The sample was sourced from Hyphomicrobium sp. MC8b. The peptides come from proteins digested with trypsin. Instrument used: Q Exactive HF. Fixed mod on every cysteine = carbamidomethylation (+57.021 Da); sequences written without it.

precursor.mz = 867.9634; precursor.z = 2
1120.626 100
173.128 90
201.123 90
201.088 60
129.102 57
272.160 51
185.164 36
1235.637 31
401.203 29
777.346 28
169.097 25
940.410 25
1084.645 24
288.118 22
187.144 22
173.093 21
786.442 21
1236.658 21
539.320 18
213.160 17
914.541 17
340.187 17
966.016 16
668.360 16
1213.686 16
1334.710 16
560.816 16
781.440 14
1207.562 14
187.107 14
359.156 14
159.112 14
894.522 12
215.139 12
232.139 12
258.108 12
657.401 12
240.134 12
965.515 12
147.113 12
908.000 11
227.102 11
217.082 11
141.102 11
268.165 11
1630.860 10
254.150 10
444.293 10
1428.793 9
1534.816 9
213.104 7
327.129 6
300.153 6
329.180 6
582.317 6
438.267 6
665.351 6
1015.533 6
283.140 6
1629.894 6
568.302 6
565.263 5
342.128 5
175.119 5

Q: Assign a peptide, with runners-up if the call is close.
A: SLAEVDPELLETYKK, probability 99%

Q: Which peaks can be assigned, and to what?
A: 147.113: y1 +K, 438.267: y3 +YK, 539.320: y4 +T, 668.360: y5 +E, 781.440: y6 +L, 894.522: y7 +L, 1120.626: y9 +PE, 560.816: y9^2+, 1235.637: y10 +D, 1334.710: y11 +V, 1534.816: y13 +AE, 201.123: b2 +SL, 272.160: b3 +A, 401.203: b4 +E, 129.102: y1-H2O, 1629.894: y14-H2O, 1630.860: y14-NH3, 254.150: b3-H2O, 173.128: a2, 173.093: int AE-CO, 201.088: int AE, 227.102: int PE, 300.153: int AEV, 340.187: int PEL, 342.128: int DPE